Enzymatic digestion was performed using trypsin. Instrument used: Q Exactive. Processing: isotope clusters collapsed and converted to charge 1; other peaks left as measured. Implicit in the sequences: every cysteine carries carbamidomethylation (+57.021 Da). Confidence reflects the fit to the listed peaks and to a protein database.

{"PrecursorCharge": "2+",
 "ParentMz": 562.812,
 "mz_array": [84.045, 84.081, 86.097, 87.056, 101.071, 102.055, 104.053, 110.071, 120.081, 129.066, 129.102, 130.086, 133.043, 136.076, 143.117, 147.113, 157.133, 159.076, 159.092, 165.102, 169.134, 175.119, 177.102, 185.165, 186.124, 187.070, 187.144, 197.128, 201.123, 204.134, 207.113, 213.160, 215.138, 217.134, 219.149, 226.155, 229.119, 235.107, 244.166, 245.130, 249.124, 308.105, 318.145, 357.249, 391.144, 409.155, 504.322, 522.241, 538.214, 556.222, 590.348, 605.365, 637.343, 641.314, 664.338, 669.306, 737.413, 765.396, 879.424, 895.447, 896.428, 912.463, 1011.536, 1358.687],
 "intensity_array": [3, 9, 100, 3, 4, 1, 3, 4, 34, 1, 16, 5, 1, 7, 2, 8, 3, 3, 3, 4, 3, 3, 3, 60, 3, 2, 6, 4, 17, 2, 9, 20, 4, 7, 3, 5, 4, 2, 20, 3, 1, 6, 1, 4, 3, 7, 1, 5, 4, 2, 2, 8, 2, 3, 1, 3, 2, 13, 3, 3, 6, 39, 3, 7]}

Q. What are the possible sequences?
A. IVFCTFLPK
Reliability: confident

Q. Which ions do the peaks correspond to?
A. immonium K-NH3 = 84.081, immonium L/I = 86.097, immonium F = 120.081, y1-H2O = 129.102, y1-NH3 = 130.086, immonium C(cam) = 133.043, y1 = 147.113, a2 = 185.165, b2 = 213.160, y2-H2O = 226.155, y2 = 244.166, int TF = 249.124, int FC = 308.105, y3 = 357.249, int FCT-H2O = 391.144, int FCT = 409.155, y4 = 504.322, int CTFL = 522.241, int FCTF = 556.222, y5 = 605.365, y6 = 765.396, y7-NH3 = 895.447, y7 = 912.463, y8 = 1011.536

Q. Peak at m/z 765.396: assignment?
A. At m/z 765.396: y6, corresponding to the last 6 residues (CTFLPK), charge 1+.

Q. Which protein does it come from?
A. Macro domain-containing protein (NEMVEDRAFT_v1g35922, A7RJ44), residues 152 to 160.

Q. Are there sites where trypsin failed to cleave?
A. The peptide contains none.

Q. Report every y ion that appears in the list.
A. y1, y2, y3, y4, y5, y6, y7 and y8.